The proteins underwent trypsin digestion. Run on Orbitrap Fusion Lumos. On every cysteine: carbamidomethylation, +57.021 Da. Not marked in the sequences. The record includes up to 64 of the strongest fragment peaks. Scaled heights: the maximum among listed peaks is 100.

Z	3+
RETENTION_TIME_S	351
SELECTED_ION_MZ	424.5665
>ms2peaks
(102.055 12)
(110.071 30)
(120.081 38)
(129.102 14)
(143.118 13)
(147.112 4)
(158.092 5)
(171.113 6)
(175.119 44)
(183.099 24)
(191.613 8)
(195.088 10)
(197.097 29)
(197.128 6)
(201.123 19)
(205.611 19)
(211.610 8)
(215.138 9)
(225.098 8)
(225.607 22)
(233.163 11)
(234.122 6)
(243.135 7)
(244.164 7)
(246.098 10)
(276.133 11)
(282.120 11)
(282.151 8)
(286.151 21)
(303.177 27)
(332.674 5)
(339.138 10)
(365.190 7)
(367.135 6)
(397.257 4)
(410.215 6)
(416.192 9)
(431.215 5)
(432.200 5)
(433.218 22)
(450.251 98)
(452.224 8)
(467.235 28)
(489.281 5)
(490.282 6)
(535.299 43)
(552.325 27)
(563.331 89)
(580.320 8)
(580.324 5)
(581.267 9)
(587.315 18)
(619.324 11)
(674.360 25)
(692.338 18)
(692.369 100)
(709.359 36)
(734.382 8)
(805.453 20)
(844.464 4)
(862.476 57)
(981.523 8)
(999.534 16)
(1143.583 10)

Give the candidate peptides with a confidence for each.
KGSHGLEIFQR
Chance of being right: 99%

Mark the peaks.
mz,ion
102.06,Imm-E
110.07,Imm-H
120.08,Imm-F
143.12,internal GL-CO
158.09,y1-NH3+
171.11,internal GL
175.12,y1+
195.09,internal HG
197.10,b4-NH3++
205.61,b4++
215.14,internal LE-CO
225.10,internal SH
225.61,b5-NH3++
234.12,b5++
243.14,internal LE
276.13,internal FQ
282.12,internal GSH
282.15,b6-NH3++
286.15,y2-NH3+
303.18,y2+
339.14,internal GSHG
410.22,b4+
433.22,y3-NH3+
450.25,y3+
467.24,b5+
552.33,a6+
563.33,y4+
580.32,b6+
674.36,y5-H2O+
692.34,b7-NH3+
692.37,y5+
709.36,b7+
805.45,y6+
844.46,y7-H2O+
862.48,y7+
981.52,y8-H2O+
999.53,y8+
1143.58,y10+

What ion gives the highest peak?
The ion y5+ accounts for m/z 692.369: the last 5 residues (EIFQR), charge 1+.

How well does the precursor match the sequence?
The m/z should be 424.5667 in theory, so the error is -0.4 ppm.